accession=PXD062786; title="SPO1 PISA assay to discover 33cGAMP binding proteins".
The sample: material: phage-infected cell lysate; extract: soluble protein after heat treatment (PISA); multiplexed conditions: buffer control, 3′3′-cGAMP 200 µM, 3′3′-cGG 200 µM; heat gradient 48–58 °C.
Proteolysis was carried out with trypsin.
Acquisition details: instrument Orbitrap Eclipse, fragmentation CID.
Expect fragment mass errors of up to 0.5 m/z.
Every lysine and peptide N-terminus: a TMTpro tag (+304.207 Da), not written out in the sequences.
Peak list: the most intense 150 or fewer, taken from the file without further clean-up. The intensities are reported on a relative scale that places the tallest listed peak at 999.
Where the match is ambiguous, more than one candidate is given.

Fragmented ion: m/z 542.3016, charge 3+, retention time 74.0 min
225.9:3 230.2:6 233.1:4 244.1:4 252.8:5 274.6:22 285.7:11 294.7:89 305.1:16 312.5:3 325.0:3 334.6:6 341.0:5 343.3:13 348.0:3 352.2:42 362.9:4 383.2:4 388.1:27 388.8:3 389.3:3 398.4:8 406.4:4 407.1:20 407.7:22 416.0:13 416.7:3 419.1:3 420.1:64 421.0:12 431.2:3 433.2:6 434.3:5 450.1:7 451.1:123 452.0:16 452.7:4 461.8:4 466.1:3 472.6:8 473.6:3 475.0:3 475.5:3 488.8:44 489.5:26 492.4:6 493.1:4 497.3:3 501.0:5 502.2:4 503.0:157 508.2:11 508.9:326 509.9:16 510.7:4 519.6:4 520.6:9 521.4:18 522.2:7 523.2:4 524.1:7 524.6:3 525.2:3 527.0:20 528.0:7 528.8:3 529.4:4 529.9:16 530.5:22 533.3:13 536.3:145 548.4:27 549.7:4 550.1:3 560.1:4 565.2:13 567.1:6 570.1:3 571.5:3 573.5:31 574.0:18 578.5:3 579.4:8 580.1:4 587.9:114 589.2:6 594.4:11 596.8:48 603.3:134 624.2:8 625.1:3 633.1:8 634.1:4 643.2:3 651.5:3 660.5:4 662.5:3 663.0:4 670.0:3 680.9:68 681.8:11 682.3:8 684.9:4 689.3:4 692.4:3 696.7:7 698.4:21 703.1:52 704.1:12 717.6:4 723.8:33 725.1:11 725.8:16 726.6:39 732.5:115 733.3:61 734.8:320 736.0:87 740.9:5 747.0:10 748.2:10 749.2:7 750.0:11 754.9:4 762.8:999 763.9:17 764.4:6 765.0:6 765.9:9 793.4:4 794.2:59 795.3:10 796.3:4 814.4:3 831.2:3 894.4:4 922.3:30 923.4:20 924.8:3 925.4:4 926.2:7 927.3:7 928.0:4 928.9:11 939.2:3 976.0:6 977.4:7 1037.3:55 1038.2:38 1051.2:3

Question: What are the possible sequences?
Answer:
  DFGGLQDHK | almost certain, 99%

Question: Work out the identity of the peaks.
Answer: 451.1 y1; 294.7 y2++; 703.1 y3; 352.2 y3++; 603.3 y8++; 420.1 b1; 794.2 b5; 922.3 b6; 1037.3 b7; 407.1 y4-H2O++; 587.9 b8++ or y2; 536.3 precursor-H2O+++; 421.0 b1 M+1; 452.0 y1 M+1; 704.1 y3 M+1; 795.3 b5 M+1; 923.4 b6 M+1; 1038.2 b7 M+1

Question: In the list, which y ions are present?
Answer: y1, y2, y3 and y8.

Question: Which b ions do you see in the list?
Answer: b1, b5, b6 and b7.

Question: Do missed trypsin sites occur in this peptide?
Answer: There are none.

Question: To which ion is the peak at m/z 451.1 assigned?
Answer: m/z 451.1 is identified as y1, representing the last residue (K), charge 1+.